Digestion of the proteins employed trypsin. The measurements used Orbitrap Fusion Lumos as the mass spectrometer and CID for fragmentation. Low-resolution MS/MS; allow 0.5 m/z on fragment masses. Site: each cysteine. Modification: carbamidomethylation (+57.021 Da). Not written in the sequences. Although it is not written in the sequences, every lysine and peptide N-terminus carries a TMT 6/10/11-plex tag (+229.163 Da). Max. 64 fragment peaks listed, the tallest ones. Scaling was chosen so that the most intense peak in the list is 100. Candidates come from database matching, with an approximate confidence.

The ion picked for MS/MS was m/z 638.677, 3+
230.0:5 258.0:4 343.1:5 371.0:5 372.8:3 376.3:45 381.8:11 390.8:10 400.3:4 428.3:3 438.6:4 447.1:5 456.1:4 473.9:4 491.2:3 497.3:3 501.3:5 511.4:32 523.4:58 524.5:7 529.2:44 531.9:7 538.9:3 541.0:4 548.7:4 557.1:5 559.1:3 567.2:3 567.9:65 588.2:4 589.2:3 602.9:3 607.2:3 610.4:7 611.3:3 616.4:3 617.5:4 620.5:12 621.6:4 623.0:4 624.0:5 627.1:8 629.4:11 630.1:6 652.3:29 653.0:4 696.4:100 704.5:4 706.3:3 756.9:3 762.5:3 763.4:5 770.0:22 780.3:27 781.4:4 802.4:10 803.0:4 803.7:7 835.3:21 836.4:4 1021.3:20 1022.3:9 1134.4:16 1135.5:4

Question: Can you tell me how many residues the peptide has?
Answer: Peptide length = 11 residues.

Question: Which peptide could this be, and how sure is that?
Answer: QNYAEWLQEFK
How sure: high, 99%
Other possibilities: n/a

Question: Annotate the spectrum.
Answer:
| m/z | ion |
|---|---|
| 376.3 | y1+ |
| 390.8 | y4++ |
| 447.1 | y5++ |
| 511.4 | b6++ |
| 523.4 | y2+ |
| 524.5 | y2+ 13C |
| 567.9 | b7++ |
| 607.2 | a3+ |
| 652.3 | y3+ |
| 696.4 | b9++ |
| 706.3 | b4+ |
| 770.0 | b10++ or y10-H2O++ |
| 780.3 | y4+ |
| 781.4 | y4+ 13C |
| 835.3 | b5+ |
| 836.4 | b5+ 13C |
| 1021.3 | b6+ |
| 1022.3 | b6+ 13C |
| 1134.4 | b7+ |
| 1135.5 | b7+ 13C |

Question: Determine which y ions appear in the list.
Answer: y1, y2, y3, y4 and y5.

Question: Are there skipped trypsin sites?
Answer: No.